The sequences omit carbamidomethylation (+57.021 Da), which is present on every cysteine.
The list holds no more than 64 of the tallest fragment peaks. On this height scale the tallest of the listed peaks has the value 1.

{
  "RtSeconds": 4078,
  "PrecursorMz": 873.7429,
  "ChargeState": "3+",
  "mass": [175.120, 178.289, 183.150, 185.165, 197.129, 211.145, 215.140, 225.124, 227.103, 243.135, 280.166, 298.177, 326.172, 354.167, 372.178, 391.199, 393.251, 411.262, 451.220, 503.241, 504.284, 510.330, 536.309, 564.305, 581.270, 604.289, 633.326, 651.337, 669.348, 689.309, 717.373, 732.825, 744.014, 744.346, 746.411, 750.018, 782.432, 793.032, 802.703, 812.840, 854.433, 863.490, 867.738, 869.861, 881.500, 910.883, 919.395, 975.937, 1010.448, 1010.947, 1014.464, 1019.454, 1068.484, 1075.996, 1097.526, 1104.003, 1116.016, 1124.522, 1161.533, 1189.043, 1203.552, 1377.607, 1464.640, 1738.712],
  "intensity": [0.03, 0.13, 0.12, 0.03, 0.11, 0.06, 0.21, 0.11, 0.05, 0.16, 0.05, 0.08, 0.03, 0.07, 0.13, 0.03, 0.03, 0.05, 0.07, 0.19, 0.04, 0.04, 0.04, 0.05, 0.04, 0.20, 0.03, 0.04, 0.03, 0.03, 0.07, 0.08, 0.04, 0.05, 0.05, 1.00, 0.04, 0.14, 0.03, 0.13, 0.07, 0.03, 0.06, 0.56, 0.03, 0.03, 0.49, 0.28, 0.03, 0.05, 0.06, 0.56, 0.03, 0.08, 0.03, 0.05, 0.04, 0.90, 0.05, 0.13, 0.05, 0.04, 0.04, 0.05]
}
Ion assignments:
175.120,y1
503.241,y4
604.289,y5
717.373,y6
854.433,y7
1014.464,y8
1161.533,y9
581.270,y9++
1377.607,y11
689.309,y11++
1464.640,y12
732.825,y12++
812.840,y13++
1738.712,y14
869.861,y14++
919.395,y15++
975.937,y16++
1019.454,y17++
1075.996,y18++
1124.522,y19++
750.018,y19+++
1189.043,y20++
793.032,y20+++
243.135,b2
372.178,b3
669.348,b6
782.432,b7
881.500,b8
910.883,y15-NH3++
1010.448,y17-H2O++
1010.947,y17-NH3++
1116.016,y19-NH3++
225.124,b2-H2O
354.167,b3-H2O
451.220,b4-H2O
564.305,b5-H2O
651.337,b6-H2O
863.490,b8-H2O
215.140,a2
867.738,precursor-H2O+++
183.150,internal PL-CO
211.145,internal PL
227.103,internal EP
280.166,internal PLS-H2O
298.177,internal PLS
411.262,internal PLSL
510.330,internal PLSLV
Sequence: ELEPLSLVNCSSEFCHITPACR
Confidence in the match: 0.99
Lower-ranked matches: -
Modifications: only the fixed ones
Molecular formula: C110H175N31O37S3
Mass error: +5.4 ppm
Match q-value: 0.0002
Organism: Escherichia coli
Observed mass: 2618.207 Da
Residues whose order the peaks leave open: E1-L2, S12-E13, P19-C21

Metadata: Species sampled: Escherichia coli. Recorded for this sample: fraction: peptide SEC fraction 8. The digest was prepared with trypsin. How were the spectra acquired? On Orbitrap Fusion Lumos, using HCD.